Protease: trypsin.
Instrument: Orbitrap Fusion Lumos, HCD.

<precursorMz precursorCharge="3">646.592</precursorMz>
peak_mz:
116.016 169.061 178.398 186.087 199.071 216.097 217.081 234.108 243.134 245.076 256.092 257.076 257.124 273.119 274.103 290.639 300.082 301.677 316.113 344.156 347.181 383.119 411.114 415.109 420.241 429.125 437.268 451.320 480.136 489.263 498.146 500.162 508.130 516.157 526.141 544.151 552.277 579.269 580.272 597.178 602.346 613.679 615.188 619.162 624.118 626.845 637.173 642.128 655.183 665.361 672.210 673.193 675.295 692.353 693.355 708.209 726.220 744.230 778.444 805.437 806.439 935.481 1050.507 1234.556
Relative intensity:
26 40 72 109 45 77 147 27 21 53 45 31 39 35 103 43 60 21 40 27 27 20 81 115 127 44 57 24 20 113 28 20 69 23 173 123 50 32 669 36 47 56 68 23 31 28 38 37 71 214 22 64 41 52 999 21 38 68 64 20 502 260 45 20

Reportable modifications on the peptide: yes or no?
Yes, the peptide has a TMTpro tag on the N-terminus, carbamidomethylation on C2 and phosphorylation on S7.

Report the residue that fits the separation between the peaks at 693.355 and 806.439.
They sit 113.084 apart, and that matches leucine or isoleucine (L/I) (residue mass 113.084).

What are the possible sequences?
(+304.21)-DC(+57.02)LIEDS(+79.97)DDEAGQS
Conf.: near certain, 99%

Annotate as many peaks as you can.
y2 (234.108) | b1 (420.241) | b2 (580.272) | b3 (693.355) | b4 (806.439) | b5 (935.481) | b6 (1050.507) | y2-H2O (216.097) | y2-NH3 (217.081) | y3-H2O (273.119) | y3-NH3 (274.103) | y4-H2O (344.156) | b8-H3PO4 (1234.556) | a2 (552.277) | a3 (665.361) | a4 (778.444) | int GQ (186.087) | int IE (243.134) | int ED (245.076) | int AGQ (257.124) | int DEA (316.113)

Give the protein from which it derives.
Cytoplasmic tRNA 2-thiolation protein 2 (CTU2, Q2VPK5), residues 502 to 515.

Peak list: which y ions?
y2.